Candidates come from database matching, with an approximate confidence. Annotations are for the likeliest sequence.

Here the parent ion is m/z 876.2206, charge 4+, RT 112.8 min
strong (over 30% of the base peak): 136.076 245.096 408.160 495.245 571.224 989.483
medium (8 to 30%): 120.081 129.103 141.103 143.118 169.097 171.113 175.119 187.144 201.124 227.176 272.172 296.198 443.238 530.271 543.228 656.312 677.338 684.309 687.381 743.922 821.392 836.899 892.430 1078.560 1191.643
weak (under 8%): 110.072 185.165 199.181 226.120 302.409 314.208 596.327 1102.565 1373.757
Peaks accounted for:
m/z 175.119: y1+ +R
m/z 272.172: y2+ +P
m/z 443.238: y4+ +GN
m/z 530.271: y5+ +S
m/z 677.338: y6+ +F
m/z 821.392: y8+ +GS
m/z 892.430: y9+ +A
m/z 989.483: y10+ +P
m/z 495.245: y10++
m/z 1102.565: y11+ +I
m/z 836.899: y15++
m/z 171.113: b2+ +AV
m/z 1078.560: b11+
m/z 1191.643: b12+ +I
m/z 1373.757: b14-H2O+
m/z 143.118: a2+
m/z 141.103: internal PA-CO
m/z 169.097: internal PA
m/z 199.181: internal IL-CO
m/z 201.124: internal LS
m/z 226.120: internal PAG
m/z 227.176: internal IL
m/z 245.096: internal PM(+15.99)
m/z 296.198: internal ILS-H2O
m/z 314.208: internal ILS
m/z 408.160: internal PM(+15.99)Y
m/z 571.224: internal PM(+15.99)YY
m/z 684.309: internal PM(+15.99)YYI
m/z 120.081: Imm-F
m/z 136.076: Imm-Y
Peptide call: AVGTEGLFGFVILSLLLVPM(+15.99)YYIPAGSFSGNPR
Probability: 0.90
Could also be: none in contention
Mods: oxidation on M20 | Monoisotopic mass: 3500.8418 Da | Mass error: +3.3 ppm | Explained intensity: 86% | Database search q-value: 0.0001 | Taxon: Homo sapiens | Measured neutral mass: 3500.853 Da | Residues the ladder does not order: A1-V2, G3-V11, L13-V18, P19-Y22, G26-S27, G30-N31

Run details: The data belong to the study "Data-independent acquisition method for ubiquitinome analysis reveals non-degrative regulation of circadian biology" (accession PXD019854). The specimen is from Homo sapiens. Experimental condition: strain: U2OS; material: cells; treatment: MG132 (proteasome inhibitor); dose: 10 µM; time: 4 h; medium: DMEM with 10% fetal bovine serum; extract: diGly (K-ε-GG) antibody enrichment; fraction: pool P2. The protease here was trypsin. Run on Q Exactive, fragmented with HCD.